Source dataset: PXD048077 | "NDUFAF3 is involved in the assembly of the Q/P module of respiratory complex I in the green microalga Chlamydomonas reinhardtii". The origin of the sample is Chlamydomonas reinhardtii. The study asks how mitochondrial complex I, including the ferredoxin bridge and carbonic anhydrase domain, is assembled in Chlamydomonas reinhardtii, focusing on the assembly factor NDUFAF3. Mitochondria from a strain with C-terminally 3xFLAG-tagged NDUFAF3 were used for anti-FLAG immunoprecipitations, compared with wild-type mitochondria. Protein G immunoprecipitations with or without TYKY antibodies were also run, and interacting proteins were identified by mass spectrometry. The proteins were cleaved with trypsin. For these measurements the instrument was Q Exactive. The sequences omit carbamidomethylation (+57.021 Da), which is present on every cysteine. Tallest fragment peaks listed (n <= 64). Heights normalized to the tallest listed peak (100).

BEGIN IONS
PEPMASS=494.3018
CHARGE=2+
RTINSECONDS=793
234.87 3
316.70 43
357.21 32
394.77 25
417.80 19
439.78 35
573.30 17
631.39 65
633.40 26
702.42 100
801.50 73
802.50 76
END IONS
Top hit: SVVASGLAKR
Match confidence: 90%
Modified residues: none
Calculated mass: 986.5873 Da
Precursor mass error: +1.8 ppm
Cleavages seen: 3 of 9
Residues whose order the peaks leave open: S1-V2, S5-R10
Identified fragments:
357.21	b4
631.39	y6
702.42	y7
801.50	y8